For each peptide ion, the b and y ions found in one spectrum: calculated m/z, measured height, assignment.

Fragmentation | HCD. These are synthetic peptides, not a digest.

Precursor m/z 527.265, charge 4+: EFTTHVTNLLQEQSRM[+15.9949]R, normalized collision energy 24
355.182   58 (y8+++);
392.877   38 (y9+++);
411.698   115 (y6++);
464.574   19 (y11+++);
475.727   999 (y7++);
522.261   58 (b9++);
532.269   749 (y8++);
543.283   77 (y13+++);
576.965   115 (y14+++);
588.811   173 (y9++);
610.648   346 (y15+++);
645.833   211 (y10++);
659.671   38 (y16+++);
696.357   58 (y11++);
745.891   38 (y12++)

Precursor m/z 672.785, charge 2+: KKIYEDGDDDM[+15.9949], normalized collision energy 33
166.053   999 (y1+);
257.197   230 (b2+);
281.080   490 (y2+);
370.281   410 (b3+);
396.107   120 (y3+);
475.235   40 (b8++);
511.134   50 (y4+);
532.748   80 (b9++);
533.345   210 (b4+);
568.156   170 (y5+);
590.262   330 (b10++);
662.387   330 (b5+);
683.182   230 (y6+);
777.414   250 (b6+);
812.225   80 (y7+);
834.436   40 (b7+);
949.463   110 (b8+);
975.288   80 (y8+);
1064.490   190 (b9+);
1179.516   290 (b10+)

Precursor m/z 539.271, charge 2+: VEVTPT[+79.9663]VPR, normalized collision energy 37
175.119   250 (y1+);
229.118   999 (b2+);
272.172   420 (y2+);
325.157   290 (y5++);
328.187   90 (b3+);
371.240   120 (y3+)

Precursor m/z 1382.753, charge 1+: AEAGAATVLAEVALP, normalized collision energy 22
572.267   40 (b7+);
671.336   120 (b8+);
784.420   160 (b9+);
855.457   200 (b10+);
984.500   320 (b11+);
1083.568   629 (b12+);
1154.605   999 (b13+);
1267.689   769 (b14+)

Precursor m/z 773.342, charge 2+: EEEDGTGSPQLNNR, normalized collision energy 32
175.119   140 (y1+);
259.092   180 (b2+);
289.162   90 (y2+);
403.205   160 (y3+);
516.289   160 (y4+);
644.347   40 (y5+);
741.400   999 (y6+);
828.432   230 (y7+);
885.454   549 (y8+);
986.501   150 (y9+);
1043.523   270 (y10+);
1158.550   140 (y11+)

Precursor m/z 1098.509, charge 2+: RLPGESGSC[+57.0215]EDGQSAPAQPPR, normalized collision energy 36
175.119   110 (y1+);
270.192   250 (b2+);
272.172   60 (y2+);
369.224   529 (y3+);
424.267   60 (b4+);
497.283   110 (y4+);
553.309   140 (b5+);
640.341   50 (b6+);
665.373   240 (y6+);
736.410   120 (y7+);
784.395   60 (b8+);
823.442   90 (y8+);
944.425   50 (b9+);
963.916   60 (y19++);
1008.522   999 (y10+);
1073.468   80 (b10+);
1123.549   110 (y11+);
1188.495   739 (b11+);
1460.607   70 (b14+);
1531.644   100 (b15+);
1643.708   90 (y16+);
1827.793   130 (b18+);
1926.825   80 (y19+)

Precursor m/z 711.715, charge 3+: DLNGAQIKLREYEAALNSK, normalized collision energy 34
147.113   719 (y1+);
229.118   779 (b2+);
234.145   999 (y2+);
343.161   180 (b3+);
348.188   809 (y3+);
400.183   220 (b4+);
461.272   340 (y4+);
471.220   170 (b5+);
532.309   210 (y5+);
590.801   130 (y10++);
599.278   70 (b6+);
603.346   270 (y6+);
647.344   320 (y11++);
711.391   819 (y12++);
712.362   300 (b7+);
732.389   120 (y7+);
767.933   509 (y13++);
801.418   110 (b14++);
831.962   340 (y14++);
836.936   190 (b15++);
867.481   270 (y15++);
895.452   90 (y8+);
895.992   699 (y16++);
950.500   100 (b17++);
953.013   769 (y17++)

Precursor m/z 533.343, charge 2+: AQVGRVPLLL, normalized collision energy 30
132.102   250 (y1+);
200.103   669 (b2+);
245.186   340 (y2+);
299.171   70 (b3+);
306.185   30 (b6++);
354.711   150 (b7++);
411.253   160 (b8++);
455.323   90 (y4+);
467.795   120 (b9++);
512.294   70 (b5+);
611.362   210 (b6+);
767.514   410 (y7+);
821.499   999 (b8+);
866.582   829 (y8+);
934.583   320 (b9+)

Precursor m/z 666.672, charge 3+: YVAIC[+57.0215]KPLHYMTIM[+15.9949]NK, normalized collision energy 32
147.113   122 (y1+);
261.156   204 (y2+);
263.139   999 (b2+);
334.176   387 (b3+);
408.191   265 (y3+);
521.275   61 (y4+);
527.246   61 (y8++);
583.788   20 (y9++);
622.323   122 (y5+);
623.326   102 (b10++);
632.315   122 (y10++);
696.362   102 (y11++);
739.370   41 (b12++);
753.363   184 (y6+);
776.378   285 (y12++);
832.920   122 (y13++);
868.438   387 (y14++);
869.430   306 (b14++);
916.427   184 (y7+);
1053.486   61 (y8+);
1245.645   20 (b10+);
1263.622   306 (y10+)

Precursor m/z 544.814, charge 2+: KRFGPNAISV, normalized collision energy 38
118.086   180 (y1+);
205.118   639 (y2+);
285.203   70 (b2+);
293.677   20 (b5++);
318.202   10 (y3+);
350.698   140 (b6++);
386.217   440 (b7++);
432.272   20 (b3+);
442.759   60 (b8++);
486.275   30 (b9++);
489.293   60 (b4+);
586.346   30 (b5+);
657.357   70 (y7+);
700.389   360 (b6+);
771.426   999 (b7+);
884.510   170 (b8+);
960.526   10 (y9+);
971.542   20 (b9+)